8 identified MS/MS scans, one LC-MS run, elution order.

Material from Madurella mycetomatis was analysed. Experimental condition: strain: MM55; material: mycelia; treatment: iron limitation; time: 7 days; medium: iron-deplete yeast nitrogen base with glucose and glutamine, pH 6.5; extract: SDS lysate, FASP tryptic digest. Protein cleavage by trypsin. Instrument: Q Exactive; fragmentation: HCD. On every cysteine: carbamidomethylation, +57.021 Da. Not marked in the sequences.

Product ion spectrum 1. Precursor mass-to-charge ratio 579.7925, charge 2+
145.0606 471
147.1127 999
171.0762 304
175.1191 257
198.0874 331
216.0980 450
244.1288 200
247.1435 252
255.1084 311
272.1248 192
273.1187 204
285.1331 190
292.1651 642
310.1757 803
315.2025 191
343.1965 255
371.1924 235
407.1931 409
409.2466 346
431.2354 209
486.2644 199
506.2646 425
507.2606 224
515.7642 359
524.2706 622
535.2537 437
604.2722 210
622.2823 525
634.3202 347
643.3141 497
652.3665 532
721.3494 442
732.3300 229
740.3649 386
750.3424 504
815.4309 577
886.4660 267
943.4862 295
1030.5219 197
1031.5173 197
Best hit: GASGAYKDVYK (99%)
Formula: C52H79N13O17
Mass error: -1.1 ppm
Organism: Madurella mycetomatis
Measured neutral mass: 1157.570 Da
Peak annotations: 145.0606 internal-SG | 147.1127 y1+ | 198.0874 b3-H2O+ | 216.0980 b3+ | 244.1288 internal-KD | 255.1084 b4-H2O+ | 273.1187 b4+ | 292.1651 y2-H2O+ | 310.1757 y2+ | 343.1965 internal-KDV | 407.1931 internal-YKD | 409.2466 y3+ | 506.2646 y4-H2O+ | 515.7642 y9++ | 524.2706 y4+ | 652.3665 y5+ | 732.3300 b8-H2O+ | 750.3424 b8+ | 815.4309 y6+ | 886.4660 y7+ | 943.4862 y8+ | 1030.5219 y9+ | 1031.5173 y9+ isotope

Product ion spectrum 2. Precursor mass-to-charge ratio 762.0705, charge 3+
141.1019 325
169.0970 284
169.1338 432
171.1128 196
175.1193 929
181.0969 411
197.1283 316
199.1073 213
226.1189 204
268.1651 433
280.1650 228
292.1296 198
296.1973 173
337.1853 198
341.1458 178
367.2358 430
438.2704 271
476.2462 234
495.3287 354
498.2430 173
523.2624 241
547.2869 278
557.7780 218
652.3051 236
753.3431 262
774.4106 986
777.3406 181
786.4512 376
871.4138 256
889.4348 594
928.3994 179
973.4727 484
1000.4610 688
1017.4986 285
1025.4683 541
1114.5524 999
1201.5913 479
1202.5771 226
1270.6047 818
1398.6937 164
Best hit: YQKPVAVPTVSPQDGGLASVDR (90%)
Formula: C100H162N28O33
Mass error: +1.6 ppm
Organism: Madurella mycetomatis
Measured neutral mass: 2283.190 Da
Peak annotations: 169.1338 internal-PV-CO | 171.1128 internal-VA | 175.1193 y1+ | 181.0969 internal-PT-H2O | 197.1283 internal-PV | 199.1073 internal-PT | 226.1189 internal-PQ | 268.1651 internal-PVA | 292.1296 b2+ | 341.1458 internal-PQD | 367.2358 internal-PVAV | 476.2462 y4+ | 547.2869 y5+ | 557.7780 y11++ | 774.4106 y8+ | 786.4512 b7+ | 889.4348 y9+ | 1000.4610 y10-NH3+ | 1017.4986 y10+ | 1114.5524 y11+ | 1201.5913 y12+

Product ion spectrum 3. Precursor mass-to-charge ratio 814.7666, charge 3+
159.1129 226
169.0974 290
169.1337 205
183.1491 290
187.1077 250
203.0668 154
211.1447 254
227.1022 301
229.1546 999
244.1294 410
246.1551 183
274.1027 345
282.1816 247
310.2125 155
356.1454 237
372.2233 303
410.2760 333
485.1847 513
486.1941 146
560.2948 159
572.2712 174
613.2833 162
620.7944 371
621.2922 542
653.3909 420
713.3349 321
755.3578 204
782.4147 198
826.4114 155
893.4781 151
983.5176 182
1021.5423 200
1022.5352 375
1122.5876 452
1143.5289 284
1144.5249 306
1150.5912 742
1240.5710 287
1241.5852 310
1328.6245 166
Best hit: GAPVATREPAAEPIVAAKPEEEPL (90%)
Formula: C108H176N28O36
Mass error: -0.9 ppm
Organism: Madurella mycetomatis
Measured neutral mass: 2441.278 Da
Peak annotations: 211.1447 y2-H2O+ | 229.1546 y2+ | 310.2125 internal-PIV | 356.1454 internal-PEE | 485.1847 internal-PEEE | 713.3349 y6+ | 782.4147 b8+ | 1021.5423 b11+ | 1122.5876 a12+ | 1150.5912 b12+

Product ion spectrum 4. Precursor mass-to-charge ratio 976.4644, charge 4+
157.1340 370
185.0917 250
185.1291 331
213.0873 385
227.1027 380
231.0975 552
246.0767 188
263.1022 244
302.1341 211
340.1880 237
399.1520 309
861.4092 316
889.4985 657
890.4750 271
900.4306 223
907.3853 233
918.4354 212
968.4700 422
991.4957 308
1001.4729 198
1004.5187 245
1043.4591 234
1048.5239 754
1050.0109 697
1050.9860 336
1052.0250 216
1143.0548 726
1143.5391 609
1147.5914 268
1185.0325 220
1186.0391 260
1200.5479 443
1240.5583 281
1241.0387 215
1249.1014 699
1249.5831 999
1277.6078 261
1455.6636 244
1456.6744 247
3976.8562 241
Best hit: KLGLDESFTGVEEPDGEYTLTEAAETDDGERRPFK selected as M+1 (90%)
Formula: C168H257N43O64
Organism: Madurella mycetomatis
Measured neutral mass: 3901.828 Da (M+1 peak)
Peak annotations: 185.0917 internal-PD-CO | 213.0873 internal-PD | 227.1027 internal-EP | 231.0975 internal-TE | 302.1341 internal-TEA | 399.1520 internal-EPDG | 861.4092 y15++ | 889.4985 y7+ | 890.4750 b8+ | 968.4700 y17++ | 991.4957 b9+ | 1004.5187 y8+ | 1048.5239 b10+ | 1050.0109 y18++ | 1143.0548 y20++ | 1147.5914 b11+ | 1200.5479 y21++ | 1240.5583 y22-NH3++ | 1249.1014 y22++

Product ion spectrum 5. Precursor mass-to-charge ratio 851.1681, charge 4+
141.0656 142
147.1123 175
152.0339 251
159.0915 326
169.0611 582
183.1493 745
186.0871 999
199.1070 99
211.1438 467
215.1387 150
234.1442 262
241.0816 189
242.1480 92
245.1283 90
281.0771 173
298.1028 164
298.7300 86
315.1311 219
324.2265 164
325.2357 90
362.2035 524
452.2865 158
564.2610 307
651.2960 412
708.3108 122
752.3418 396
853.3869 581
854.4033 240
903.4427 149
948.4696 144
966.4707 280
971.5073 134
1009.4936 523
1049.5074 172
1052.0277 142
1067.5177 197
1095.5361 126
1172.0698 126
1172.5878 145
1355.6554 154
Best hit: GQEPILQGSFPHAIRPDDSTWTLTTSSDGASK selected as M+2 (90%)
Formula: C147H227N41O52
Organism: Madurella mycetomatis
Measured neutral mass: 3400.643 Da (M+2 peak)
Peak annotations: 147.1123 y1+ | 159.0915 imm. W | 169.0611 b2-NH3+ | 183.1493 internal-PI-CO | 186.0871 b2+ | 211.1438 internal-PI | 215.1387 internal-TL | 234.1442 y2+ | 242.1480 internal-LQ | 245.1283 internal-FP | 298.1028 b3-NH3+ | 315.1311 b3+ | 324.2265 internal-PIL | 362.2035 y4+ | 452.2865 internal-PILQ | 564.2610 y6+ | 651.2960 y7+ | 752.3418 y8+ | 853.3869 y9+ | 948.4696 y10-H2O+ | 966.4707 y10+ | 1049.5074 y11-H2O+ | 1067.5177 y11+ | 1172.0698 y22++

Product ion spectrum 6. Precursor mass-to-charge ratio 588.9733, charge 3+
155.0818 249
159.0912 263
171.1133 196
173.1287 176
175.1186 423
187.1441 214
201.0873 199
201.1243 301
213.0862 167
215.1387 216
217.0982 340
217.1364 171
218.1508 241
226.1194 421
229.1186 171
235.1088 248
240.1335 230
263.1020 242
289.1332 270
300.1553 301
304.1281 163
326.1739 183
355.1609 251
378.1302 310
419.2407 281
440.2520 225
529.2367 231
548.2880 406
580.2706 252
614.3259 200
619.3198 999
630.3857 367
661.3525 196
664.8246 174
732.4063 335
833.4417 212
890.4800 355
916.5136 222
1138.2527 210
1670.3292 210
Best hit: EKDIPGAYGTLAELMR selected as M+1 (90%)
Formula: C77H126N20O25S
Organism: Madurella mycetomatis
Measured neutral mass: 1763.898 Da (M+1 peak)
Peak annotations: 175.1186 y1+ | 226.1194 internal-PGA | 240.1335 b2-H2O+ | 289.1332 y2-NH3+ | 355.1609 b3-H2O+ | 419.2407 y3+ | 548.2880 y4+ | 619.3198 y5+ | 664.8246 b13-NH3++ | 732.4063 y6+ | 833.4417 y7+ | 890.4800 y8+

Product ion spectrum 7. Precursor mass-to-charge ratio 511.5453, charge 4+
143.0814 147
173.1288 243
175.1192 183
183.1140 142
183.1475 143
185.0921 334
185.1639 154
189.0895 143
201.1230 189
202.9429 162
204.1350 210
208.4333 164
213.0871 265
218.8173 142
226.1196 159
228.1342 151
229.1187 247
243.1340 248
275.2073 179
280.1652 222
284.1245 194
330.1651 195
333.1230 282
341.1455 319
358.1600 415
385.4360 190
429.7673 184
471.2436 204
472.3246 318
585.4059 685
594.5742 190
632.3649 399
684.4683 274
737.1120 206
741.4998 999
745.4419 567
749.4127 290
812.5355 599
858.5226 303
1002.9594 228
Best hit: STTKPLSLEEVILDELKK (90%)
Formula: C91H159N21O31
Mass error: +0.5 ppm
Organism: Madurella mycetomatis
Measured neutral mass: 2042.152 Da
Peak annotations: 189.0895 b2+ | 275.2073 y2+ | 429.7673 y7++ | 632.3649 y5+ | 745.4419 y6+ | 858.5226 y7+

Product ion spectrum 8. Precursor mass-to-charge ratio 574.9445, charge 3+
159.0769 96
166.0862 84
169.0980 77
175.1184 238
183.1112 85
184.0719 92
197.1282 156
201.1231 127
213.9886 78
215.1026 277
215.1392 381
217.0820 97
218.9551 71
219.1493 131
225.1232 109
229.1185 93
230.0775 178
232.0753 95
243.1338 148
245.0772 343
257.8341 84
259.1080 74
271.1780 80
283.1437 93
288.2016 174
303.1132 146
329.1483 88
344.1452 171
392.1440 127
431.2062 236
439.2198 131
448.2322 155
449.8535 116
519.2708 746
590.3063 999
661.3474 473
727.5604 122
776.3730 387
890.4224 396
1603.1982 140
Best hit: EIVDEFVNDAAACIR selected as M+1 (99%)
Formula: C73H116N20O26S
Organism: Madurella mycetomatis
Measured neutral mass: 1721.812 Da (M+1 peak)
Peak annotations: 175.1184 y1+ | 215.1026 internal-VD | 215.1392 a2+ | 217.0820 internal-DE-CO | 225.1232 b2-H2O+ | 230.0775 internal-ND | 232.0753 internal-AC | 243.1338 b2+ | 245.0772 internal-DE | 271.1780 y2-NH3+ | 288.2016 y2+ | 303.1132 internal-AAC | 329.1483 internal-VND | 344.1452 internal-VDE | 392.1440 internal-DEF | 431.2062 y3-NH3+ | 439.2198 b4-H2O+ | 448.2322 y3+ | 519.2708 y4+ | 590.3063 y5+ | 661.3474 y6+ | 776.3730 y7+ | 890.4224 y8+